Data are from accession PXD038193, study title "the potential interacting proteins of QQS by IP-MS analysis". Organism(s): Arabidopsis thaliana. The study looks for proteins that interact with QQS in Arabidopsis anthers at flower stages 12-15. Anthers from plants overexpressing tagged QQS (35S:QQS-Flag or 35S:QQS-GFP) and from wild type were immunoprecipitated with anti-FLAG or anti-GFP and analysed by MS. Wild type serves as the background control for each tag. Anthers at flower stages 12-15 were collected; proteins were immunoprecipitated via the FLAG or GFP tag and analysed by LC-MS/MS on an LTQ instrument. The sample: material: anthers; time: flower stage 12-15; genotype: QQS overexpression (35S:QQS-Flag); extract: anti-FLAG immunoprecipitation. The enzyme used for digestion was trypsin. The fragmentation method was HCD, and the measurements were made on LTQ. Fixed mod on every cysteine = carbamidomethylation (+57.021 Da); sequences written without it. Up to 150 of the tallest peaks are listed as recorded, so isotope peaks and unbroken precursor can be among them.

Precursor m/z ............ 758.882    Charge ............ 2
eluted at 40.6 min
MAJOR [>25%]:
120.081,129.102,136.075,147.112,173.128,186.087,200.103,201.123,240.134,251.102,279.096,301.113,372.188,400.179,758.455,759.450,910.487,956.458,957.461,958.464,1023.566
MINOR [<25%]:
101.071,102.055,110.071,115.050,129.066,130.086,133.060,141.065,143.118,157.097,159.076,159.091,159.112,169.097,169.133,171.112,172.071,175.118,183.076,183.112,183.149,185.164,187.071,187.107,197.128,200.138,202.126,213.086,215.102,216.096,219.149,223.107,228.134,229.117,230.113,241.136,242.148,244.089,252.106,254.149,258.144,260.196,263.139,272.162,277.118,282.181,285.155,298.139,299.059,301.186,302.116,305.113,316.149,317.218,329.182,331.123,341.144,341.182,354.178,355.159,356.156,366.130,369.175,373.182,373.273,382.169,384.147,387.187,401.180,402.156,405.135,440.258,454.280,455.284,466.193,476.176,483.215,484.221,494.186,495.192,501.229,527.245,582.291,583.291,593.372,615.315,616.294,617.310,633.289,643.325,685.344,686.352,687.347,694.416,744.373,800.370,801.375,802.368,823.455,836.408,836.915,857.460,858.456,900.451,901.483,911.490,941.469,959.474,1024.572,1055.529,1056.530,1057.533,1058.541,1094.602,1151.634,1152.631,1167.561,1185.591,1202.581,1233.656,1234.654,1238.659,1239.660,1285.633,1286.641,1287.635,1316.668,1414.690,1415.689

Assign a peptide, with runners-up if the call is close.
DYSGAISETGYILK [0.99]

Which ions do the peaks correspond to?
102.055 Imm-E
129.102 y1-H2O
130.086 y1-NH3
136.075 Imm-Y
147.112 y1
216.096 internal SGA
242.148 internal GAI
251.102 a2
252.106 a2 isotope
254.149 internal AIS-H2O
260.196 y2
272.162 internal AIS
279.096 b2
329.182 internal SGAI
366.130 b3
405.135 b4-H2O
466.193 a5
476.176 b5-H2O
494.186 b5
495.192 b5 isotope
694.416 y6
823.455 y7
910.487 y8
911.490 y8 isotope
1023.566 y9
1024.572 y9 isotope
1094.602 y10
1151.634 y11
1152.631 y11 isotope
1238.659 y12
1239.660 y12 isotope